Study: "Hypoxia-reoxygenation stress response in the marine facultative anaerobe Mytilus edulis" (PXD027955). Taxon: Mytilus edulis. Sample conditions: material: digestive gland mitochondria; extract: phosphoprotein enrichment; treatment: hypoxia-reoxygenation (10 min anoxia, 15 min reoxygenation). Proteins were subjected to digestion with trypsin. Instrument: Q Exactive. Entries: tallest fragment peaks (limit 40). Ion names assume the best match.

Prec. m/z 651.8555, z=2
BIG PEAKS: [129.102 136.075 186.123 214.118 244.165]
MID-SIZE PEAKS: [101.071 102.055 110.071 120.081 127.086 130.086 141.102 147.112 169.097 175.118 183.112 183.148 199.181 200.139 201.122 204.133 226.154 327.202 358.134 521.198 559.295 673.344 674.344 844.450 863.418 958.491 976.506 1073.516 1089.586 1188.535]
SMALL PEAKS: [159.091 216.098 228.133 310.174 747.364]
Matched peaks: y1 (147.112); y2 (244.165); y7 (863.418); y8 (976.506); y9 (1089.586); b2 (214.118); b3 (327.202); y1-H2O (129.102); y1-NH3 (130.086); y2-H2O (226.154); y8-H2O (958.491); b3-NH3 (310.174); a2 (186.123); internal LN-CO (200.139); internal LN (228.133); internal NDQ (358.134); internal NDQY (521.198); imm. Q (101.071); imm. Y (136.075)
Shortlist:
1. NVLLNDQYVPK	99%
Modifications: none; Precursor error: -1.2 ppm; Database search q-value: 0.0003; Neutral mass: 1301.696 Da; Stretches of unproven order: N1-V2, N5-V9